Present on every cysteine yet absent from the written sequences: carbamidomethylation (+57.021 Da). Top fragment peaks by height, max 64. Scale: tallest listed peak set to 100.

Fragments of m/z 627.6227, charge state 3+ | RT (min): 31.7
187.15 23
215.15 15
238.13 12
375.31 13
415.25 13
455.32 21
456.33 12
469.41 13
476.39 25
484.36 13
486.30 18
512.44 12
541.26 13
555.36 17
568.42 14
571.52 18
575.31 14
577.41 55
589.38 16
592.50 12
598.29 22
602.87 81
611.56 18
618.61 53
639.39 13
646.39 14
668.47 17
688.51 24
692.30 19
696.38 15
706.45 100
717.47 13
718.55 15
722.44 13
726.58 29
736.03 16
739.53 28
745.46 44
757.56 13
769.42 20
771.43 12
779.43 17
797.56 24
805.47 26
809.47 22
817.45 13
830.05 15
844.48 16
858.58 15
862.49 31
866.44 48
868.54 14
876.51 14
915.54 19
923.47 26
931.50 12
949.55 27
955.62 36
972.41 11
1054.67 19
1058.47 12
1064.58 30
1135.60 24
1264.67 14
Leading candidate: DVAEAMEADSGVETTSLR (99%)
PTMs: none
Formula: C75H125N21O33S
Monoisotopic mass: 1879.8469 Da
Precursor mass error: -0.4 ppm
Intensity explained: 36%
Peak assignments: y6 = 706.45 | y5 = 577.41 | y8 = 862.49 | y10 = 1064.58 | y9 = 949.55 | y7 = 805.47 | y4 = 476.39 | b16²⁺ = 797.56 | y11 = 1135.60 | a2 = 187.15 | b5 = 486.30 | y8-H2O = 844.48 | b2 = 215.15 | y12 = 1264.67 | y11²⁺ = 568.42 | b8 = 817.45 | y3 = 375.31 | b4 = 415.25 | b11-H2O = 1058.47 | y9-H2O = 931.50

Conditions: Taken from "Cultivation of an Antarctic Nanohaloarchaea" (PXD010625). Conditions of this sample: run type: fraction series; organism: Candidatus Nanohaloarchaeum antarcticus with Halorubrum lacusprofundi (enrichment co-culture); material: cells (whole cell protein extract); extract: SDS-PAGE gel slice, in-gel trypsin digest; fraction: gel slice 52-95 kDa. The sample was digested using trypsin. The data come from Orbitrap Fusion Lumos. Fragment masses are of low resolution, good to about 0.5 m/z.